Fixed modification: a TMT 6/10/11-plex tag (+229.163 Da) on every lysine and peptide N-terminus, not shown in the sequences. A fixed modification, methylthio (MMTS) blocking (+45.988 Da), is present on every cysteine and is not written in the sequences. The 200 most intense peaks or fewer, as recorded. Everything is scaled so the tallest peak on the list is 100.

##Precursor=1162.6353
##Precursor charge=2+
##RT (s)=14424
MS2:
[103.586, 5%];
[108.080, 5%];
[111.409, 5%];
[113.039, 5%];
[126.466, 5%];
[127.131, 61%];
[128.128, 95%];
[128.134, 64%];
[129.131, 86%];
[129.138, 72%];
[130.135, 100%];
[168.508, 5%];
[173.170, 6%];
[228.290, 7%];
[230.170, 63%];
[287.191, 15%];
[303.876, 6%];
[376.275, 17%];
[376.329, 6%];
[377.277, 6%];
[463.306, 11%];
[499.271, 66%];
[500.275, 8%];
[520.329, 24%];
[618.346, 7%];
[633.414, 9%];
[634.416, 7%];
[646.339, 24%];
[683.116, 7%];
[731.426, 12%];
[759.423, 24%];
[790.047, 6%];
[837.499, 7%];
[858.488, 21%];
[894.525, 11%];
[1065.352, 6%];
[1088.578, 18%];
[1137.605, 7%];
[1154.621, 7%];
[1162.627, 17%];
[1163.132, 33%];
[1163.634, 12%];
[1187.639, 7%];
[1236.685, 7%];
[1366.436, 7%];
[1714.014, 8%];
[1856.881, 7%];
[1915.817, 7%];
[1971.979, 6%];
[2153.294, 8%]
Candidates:
1. GPDFLVTEVENGGFLGSK - 99%
Chemical formula: C100[13C]8H168N22[15N]2O32
Precursor mass error: +4.1 ppm
Bond coverage: 13 of 17
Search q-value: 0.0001
Observed mass: 2323.256 Da
Stretches of unproven order: P2-D3, T7-E8, E10-N11, G13-F14
Peak annotations:
mz,ion
130.14,reporter
128.13,reporter
129.13,reporter
129.14,reporter
499.27,b3
128.13,reporter
230.17,tag ion
127.13,reporter
1163.13,parent++ iso1
520.33,y3
646.34,b4
759.42,b5
858.49,b6
1088.58,b8
1162.63,parent++
376.28,y1
287.19,b1
731.43,a5
1163.63,parent++ iso2
463.31,y2
894.53,y7
633.41,y4
500.28,b3 iso1
1137.61,y9
1187.64,b9
634.42,y4 iso1
1236.69,y10
618.35,a4
837.50,y6
377.28,y1 iso1

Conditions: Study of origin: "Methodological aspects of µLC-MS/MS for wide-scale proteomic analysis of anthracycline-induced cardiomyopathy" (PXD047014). Material from Oryctolagus cuniculus was analysed. The study tests whether microflow LC-MS/MS can replace nanoflow LC-MS/MS for deep TMT-based proteomics, applied to rabbit left ventricular myocardium from severe daunorubicin-induced cardiomyopathy. Three daunorubicin-treated and three saline control rabbits were TMT-labelled, pooled, and analysed after 1D or 2D (high-pH fractionation) separation. The sample: strain: New Zealand White; material: left ventricular myocardium; tmt channels: daunorubicin-treated and saline control, 3 animals each. For digestion, trypsin was used. Precursors were fragmented using HCD; instrument: Q Exactive.